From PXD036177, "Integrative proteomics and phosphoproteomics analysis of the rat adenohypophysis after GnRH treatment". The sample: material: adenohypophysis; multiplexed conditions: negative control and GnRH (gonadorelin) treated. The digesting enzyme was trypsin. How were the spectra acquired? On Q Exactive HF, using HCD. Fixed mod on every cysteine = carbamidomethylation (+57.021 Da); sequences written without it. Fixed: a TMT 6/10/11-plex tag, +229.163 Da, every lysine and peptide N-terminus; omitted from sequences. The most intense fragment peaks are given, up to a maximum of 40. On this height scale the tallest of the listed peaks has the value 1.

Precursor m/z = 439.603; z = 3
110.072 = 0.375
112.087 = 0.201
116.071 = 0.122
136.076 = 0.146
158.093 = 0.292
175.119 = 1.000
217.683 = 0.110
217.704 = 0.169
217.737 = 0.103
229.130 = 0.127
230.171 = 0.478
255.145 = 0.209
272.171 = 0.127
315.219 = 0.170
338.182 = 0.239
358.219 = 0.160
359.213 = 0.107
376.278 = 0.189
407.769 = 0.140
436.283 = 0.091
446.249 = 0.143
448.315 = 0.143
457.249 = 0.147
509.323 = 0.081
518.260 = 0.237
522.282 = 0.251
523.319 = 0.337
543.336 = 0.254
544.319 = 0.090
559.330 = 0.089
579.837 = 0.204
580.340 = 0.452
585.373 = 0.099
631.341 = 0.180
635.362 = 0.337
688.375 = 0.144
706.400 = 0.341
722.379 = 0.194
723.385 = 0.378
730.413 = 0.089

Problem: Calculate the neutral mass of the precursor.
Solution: The expression (m/z − 1.00728) × 3 evaluates to 1315.787 Da.

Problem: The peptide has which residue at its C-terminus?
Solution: It is arginine (R).

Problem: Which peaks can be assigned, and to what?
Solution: Imm-R-NH3 (112.087) | y1-NH3 (158.093) | y1 (175.119) | cleaved tag (230.171) | y2-NH3 (255.145) | y2 (272.171) | y3++ (315.219) | y5++ (436.283) | b2 (446.249) | b5++ (523.319) | b3 (559.330) | b4 (688.375)

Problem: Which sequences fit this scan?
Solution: SELEKPR
Certainty: very strong

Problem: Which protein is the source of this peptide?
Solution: Sister chromatid cohesion protein PDS5 homolog B (Pds5b, Q6TRW4), residues 1209 to 1215.